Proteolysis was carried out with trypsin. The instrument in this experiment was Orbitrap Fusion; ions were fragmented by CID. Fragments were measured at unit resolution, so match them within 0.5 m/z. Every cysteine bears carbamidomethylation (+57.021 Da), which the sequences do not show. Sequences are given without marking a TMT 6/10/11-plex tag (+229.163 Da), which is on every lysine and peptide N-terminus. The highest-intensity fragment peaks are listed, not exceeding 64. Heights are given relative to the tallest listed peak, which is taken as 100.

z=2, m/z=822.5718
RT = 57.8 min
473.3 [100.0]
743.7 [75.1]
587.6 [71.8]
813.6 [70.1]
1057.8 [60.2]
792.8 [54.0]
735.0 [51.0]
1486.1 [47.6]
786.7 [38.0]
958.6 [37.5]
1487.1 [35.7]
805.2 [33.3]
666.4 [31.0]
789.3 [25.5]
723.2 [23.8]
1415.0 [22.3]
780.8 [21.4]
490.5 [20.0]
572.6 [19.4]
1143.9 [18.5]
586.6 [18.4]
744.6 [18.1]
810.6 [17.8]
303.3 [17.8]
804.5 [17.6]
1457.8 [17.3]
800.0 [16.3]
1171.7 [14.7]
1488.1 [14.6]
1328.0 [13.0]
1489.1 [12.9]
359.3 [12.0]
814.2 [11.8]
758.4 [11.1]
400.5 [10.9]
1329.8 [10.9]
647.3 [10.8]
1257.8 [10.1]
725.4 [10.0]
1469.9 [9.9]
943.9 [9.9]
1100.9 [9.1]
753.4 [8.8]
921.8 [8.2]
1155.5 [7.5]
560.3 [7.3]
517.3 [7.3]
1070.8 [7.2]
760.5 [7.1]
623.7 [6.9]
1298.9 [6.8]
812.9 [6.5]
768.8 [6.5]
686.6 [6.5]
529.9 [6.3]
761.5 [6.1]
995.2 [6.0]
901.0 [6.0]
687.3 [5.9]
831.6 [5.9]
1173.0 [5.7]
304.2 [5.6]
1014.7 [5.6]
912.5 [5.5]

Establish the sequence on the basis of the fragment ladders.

From precursor m/z 822.5718 and charge 2+, the neutral mass comes to 1643.129 Da.

The y ladder begins at 19.018 (water plus a proton) and is read from the C-terminus:
y2 473.3: +454.3 = a gap consistent with K(+229.16) + P
y? 958.6: +485.3 = a gap consistent with K(+229.16) + Q
y? 1057.8: +99.2 = V
Beyond the last y ion, up to the whole peptide (MH+): 586.3 = K(+229.16) with the terminal +229.16

The b series goes from the N-terminus, and its starting value is a proton (1.007):
b1 587.6: +586.6 = K(+229.16) with the terminal +229.16
b2 686.6: +99.0 = V
b3 743.7: +57.1 = G
b4 1100.9: +357.2 = K(+229.16)
b5 1171.7: +70.8 = A
From the last b ion up to MH+ less water: 454.4 = a gap consistent with K(+229.16) + P

Together the steps give KVGKA[454.3], with each open stretch written as its mass.

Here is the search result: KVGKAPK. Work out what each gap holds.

The gap of 454.3 is PK(tmt), calculated 454.311.
Whole peptide: calculated 1643.127 Da, measured 1643.129.

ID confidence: probable, 90%
Marked peaks: 359.3 is y1-NH3+, 473.3 is y2+, 586.6 is b5++, 587.6 is b1+, 686.6 is b2+, 725.4 is b3-H2O+, 743.7 is b3+, 744.6 is b3+ isotope, 813.6 is precursor-H2O++, 958.6 is y5+, 1057.8 is y6+, 1100.9 is b4+, 1143.9 is a5+, 1171.7 is b5+